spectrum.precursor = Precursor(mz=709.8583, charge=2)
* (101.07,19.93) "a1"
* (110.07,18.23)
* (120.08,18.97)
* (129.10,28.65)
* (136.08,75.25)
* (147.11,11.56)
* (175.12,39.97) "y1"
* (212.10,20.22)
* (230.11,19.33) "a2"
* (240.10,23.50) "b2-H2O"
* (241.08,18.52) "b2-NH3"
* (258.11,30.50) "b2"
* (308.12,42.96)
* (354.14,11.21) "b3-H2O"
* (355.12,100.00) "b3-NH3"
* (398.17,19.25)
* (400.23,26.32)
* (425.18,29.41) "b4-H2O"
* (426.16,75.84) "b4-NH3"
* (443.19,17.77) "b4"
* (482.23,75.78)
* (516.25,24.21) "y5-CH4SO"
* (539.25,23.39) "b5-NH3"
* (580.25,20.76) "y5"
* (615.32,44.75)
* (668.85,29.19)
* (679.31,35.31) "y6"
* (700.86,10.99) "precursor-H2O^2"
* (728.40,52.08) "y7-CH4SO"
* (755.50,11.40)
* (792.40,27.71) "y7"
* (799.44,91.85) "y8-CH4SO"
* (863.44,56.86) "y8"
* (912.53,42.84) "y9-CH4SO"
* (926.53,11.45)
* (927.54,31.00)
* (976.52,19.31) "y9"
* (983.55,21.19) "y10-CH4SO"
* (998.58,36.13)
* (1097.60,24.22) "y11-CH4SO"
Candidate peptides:
1) QENALAIVNSGM(ox)R - confident
Chemical formula: C57H99N19O21S; Bond coverage: 7 of 12; Species: Homo sapiens; Observed mass: 1417.702 Da; Residues the ladder does not order: Q1-E2, N3-A4, N9-M12

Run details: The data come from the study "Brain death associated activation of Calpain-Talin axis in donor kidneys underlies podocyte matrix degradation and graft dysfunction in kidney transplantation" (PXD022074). Material from Homo sapiens was analysed. Recorded for this sample: run type: fraction series; material: kidney cortex biopsy, pooled; fraction: gel slice 06. Protease for the digest: trypsin. MS used: Q Exactive HF.